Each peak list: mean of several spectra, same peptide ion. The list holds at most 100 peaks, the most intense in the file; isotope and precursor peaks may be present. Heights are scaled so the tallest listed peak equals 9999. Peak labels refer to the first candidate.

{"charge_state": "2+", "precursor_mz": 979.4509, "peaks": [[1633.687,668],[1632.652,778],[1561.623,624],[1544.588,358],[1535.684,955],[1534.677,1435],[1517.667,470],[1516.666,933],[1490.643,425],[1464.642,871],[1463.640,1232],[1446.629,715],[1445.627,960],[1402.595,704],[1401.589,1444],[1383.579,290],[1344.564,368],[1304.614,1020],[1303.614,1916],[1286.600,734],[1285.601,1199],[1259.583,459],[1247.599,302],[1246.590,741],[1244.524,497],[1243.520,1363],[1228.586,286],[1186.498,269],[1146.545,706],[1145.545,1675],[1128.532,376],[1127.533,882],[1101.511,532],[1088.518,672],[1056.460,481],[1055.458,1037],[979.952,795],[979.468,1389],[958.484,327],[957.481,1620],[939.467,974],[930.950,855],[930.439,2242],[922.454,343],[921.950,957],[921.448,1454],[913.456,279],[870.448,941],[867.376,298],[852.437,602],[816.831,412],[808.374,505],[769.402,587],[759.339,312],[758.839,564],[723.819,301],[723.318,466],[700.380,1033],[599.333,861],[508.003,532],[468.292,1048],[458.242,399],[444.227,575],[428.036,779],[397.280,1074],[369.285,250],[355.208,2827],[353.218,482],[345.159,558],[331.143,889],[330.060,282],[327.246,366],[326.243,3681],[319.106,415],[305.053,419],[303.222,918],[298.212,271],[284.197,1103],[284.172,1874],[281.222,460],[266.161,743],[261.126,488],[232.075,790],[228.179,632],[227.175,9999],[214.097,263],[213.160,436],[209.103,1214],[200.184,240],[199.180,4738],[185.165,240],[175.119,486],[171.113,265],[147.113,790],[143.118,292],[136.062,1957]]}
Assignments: 147.113 (y_1); 284.172 (y_2); 355.208 (y_3); 468.292 (y_4); 599.333 (y_5); 700.380 (y_6); 867.376 (y_7); 1055.458 (y_9); 1186.498 (y_10); 1243.520 (y_11); 1344.564 (y_12); 1401.589 (y_13); 1561.623 (y_14); 1632.652 (y_15); 816.831 (y_15(2+)); 227.175 (b_2); 326.243 (b_3); 397.280 (b_4); 266.161 (y_2-18); 769.402 (y_7-98); 870.448 (y_8-98); 957.481 (y_9-98); 1088.518 (y_10-98); 1145.545 (y_11-98); 1246.590 (y_12-98); 1303.614 (y_13-98); 1383.579 (y_13-18); 1463.640 (y_14-98); 1544.588 (y_14-17); 1534.677 (y_15-98); 199.180 (a_2); 369.285 (a_4); 143.118 (internal-VA-28); 171.113 (internal-VA); 185.165 (internal-LV-28); 209.103 (internal-AH); 213.160 (internal-LV); 232.075 (internal-AC(cam)); 284.197 (internal-LVA); 319.106 (internal-C(cam)GT); 331.143 (internal-VAC(cam)); 444.227 (internal-LVAC(cam)); 200.184 (a_2 iso1); 228.179 (b_2 iso1); 327.246 (b_3 iso1); 958.484 (y_9-98 iso1); 1056.460 (y_9 iso1); 1146.545 (y_11-98 iso1); 1244.524 (y_11 iso1); 1247.599 (y_12-98 iso1); 1304.614 (y_13-98 iso1); 1402.595 (y_13 iso1); 1464.642 (y_14-98 iso1); 1535.684 (y_15-98 iso1)
Peptide: ILVAC(cam)GTGMSTS(ph)TMIAHK
Estimated probability: 0.90
Alternatives: none
PTMs: carbamidomethylation on C5 and phosphorylation on S12
Calculated mass: 1956.8872 Da
Bonds covered: 15 of 17
Source protein: Putative phosphotransferase enzyme IIB component SgcB (sgcB, P58035)
Protein's organism: Escherichia coli
Order taken from the database: S10-T11

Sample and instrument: The material is from Escherichia coli. The data were collected using HCD fragmentation.